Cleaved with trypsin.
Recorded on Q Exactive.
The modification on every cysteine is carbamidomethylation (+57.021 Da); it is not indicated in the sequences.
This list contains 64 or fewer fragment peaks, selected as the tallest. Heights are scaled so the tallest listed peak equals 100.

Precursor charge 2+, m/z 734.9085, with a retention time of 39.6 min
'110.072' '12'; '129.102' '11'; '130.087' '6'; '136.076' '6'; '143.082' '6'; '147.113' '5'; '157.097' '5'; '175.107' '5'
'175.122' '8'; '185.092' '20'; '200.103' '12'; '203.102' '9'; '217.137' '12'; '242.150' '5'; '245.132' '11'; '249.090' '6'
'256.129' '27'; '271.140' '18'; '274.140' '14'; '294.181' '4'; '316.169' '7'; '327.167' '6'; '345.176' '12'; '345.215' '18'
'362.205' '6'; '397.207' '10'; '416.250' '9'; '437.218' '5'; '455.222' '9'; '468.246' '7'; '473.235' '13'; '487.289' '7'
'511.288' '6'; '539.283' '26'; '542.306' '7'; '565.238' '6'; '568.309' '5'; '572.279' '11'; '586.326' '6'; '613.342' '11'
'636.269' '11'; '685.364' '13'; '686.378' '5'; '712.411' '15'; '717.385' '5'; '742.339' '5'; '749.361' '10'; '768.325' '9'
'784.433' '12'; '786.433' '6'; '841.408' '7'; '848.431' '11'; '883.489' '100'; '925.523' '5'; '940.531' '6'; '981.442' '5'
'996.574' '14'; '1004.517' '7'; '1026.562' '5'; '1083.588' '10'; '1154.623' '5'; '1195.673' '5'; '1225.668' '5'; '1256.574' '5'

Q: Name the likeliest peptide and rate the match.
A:
  TTAAQIPGLEAAPTK (prob. 0.90)

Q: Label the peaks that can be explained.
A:
m/z 147.113: y1
m/z 345.215: y3
m/z 416.250: y4
m/z 487.289: y5
m/z 786.433: y8
m/z 883.489: y9
m/z 996.574: y10
m/z 1195.673: y12
m/z 203.102: b2
m/z 274.140: b3
m/z 345.176: b4
m/z 473.235: b5
m/z 586.326: b6
m/z 129.102: y1-H2O
m/z 130.087: y1-NH3
m/z 185.092: b2-H2O
m/z 256.129: b3-H2O
m/z 327.167: b4-H2O
m/z 455.222: b5-H2O
m/z 568.309: b6-H2O
m/z 175.107: a2
m/z 143.082: int. AA
m/z 200.103: int. AQ
m/z 242.150: int. QI
m/z 271.140: int. AAQ
m/z 397.207: int. PGLE
m/z 468.246: int. PGLEA
m/z 539.283: int. PGLEAA
Likely also present: MLAAGTNVVAGVNPR/2 at m/z 735.40, with b2 245.132, b3 316.169, y5 542.306, y6 613.342, y7 712.411, y9 925.523, y11 1083.588, y12 1154.623, y13 1225.668